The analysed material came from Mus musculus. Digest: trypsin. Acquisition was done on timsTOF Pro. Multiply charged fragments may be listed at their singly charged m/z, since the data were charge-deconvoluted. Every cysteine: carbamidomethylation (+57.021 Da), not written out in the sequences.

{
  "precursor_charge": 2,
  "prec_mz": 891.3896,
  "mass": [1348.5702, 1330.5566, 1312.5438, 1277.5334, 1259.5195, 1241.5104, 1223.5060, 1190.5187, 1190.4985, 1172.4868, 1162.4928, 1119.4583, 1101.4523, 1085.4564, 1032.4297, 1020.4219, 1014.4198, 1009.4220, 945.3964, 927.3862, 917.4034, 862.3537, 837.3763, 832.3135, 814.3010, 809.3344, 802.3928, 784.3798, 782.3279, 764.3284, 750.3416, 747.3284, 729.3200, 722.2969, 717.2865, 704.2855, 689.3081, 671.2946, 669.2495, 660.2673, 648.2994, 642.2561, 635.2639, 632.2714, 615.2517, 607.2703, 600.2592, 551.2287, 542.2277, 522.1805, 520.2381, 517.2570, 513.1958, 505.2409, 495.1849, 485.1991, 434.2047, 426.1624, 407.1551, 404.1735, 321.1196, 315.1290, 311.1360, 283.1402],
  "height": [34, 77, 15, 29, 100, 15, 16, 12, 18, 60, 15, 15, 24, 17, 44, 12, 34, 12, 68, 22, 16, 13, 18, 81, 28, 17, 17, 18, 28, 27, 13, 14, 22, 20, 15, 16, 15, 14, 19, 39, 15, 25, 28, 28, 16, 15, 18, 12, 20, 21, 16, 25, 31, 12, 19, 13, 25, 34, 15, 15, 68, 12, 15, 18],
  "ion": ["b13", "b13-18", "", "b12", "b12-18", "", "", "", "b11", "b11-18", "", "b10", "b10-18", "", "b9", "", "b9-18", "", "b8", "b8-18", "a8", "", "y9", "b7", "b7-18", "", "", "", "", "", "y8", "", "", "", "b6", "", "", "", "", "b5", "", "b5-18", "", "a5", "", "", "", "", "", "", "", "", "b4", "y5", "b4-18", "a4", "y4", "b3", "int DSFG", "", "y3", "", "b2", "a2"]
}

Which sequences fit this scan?
YFDSFGDLSSASAIMGN
Probability correct: 0.99

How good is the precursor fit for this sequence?
The calculated m/z comes out at 891.3880, for an error of +1.8 ppm.

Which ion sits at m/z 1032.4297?
m/z 1032.4297 is b9: the first 9 residues (YFDSFGDLS), charge 1+.

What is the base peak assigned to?
That's b12-18 at m/z 1259.5195, in other words the first 12 residues (YFDSFGDLSSAS), charge 1+ after loss of water.